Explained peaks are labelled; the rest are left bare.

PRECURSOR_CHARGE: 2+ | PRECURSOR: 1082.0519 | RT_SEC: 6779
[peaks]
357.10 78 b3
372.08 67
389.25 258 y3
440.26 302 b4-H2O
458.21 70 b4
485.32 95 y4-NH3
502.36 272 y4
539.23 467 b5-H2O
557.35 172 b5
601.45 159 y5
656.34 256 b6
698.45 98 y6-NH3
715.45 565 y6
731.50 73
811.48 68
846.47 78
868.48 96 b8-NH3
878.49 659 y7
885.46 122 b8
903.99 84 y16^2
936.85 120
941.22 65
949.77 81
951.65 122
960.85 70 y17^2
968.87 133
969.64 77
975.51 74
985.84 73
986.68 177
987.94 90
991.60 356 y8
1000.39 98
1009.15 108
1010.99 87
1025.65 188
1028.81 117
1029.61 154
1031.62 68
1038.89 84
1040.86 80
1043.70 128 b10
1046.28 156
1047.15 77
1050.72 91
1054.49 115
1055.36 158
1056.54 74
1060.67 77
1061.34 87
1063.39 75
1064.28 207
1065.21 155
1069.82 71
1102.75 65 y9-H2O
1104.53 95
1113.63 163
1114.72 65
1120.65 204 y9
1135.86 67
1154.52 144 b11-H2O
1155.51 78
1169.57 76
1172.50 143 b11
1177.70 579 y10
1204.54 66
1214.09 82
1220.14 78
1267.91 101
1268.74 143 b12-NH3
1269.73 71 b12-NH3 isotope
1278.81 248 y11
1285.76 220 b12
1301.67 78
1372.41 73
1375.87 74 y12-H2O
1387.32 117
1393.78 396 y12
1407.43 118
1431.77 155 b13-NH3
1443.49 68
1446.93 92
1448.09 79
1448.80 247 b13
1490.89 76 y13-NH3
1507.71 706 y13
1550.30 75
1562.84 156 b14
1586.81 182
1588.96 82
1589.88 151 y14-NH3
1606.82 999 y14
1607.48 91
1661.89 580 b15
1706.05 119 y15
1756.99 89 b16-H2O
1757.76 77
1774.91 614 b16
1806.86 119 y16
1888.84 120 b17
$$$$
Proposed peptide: (+57.02)-ADITVVNDTGELYNVINQK
Confidence in the match: 0.55
Competing matches: AD(+57.02)ITVVNDTGELYNVINQK (confidence 0.15)
The peaks do not settle the modification site.

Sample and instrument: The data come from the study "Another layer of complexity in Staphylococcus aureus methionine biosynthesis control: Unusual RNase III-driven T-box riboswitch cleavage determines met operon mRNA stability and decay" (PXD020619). Sample from Staphylococcus aureus subsp. aureus str. Newman. Sample conditions: strain: Newman; material: cells; medium: chemically defined medium without methionine; treatment: methionine addition after methionine deprivation; dose: 10 mM methionine; time: 240 min after methionine addition; method: Orbitrap Elite, label-free. Enzyme: trypsin. Note that fragmentation was by CID. The fragment scans are low resolution (about ±0.5 m/z).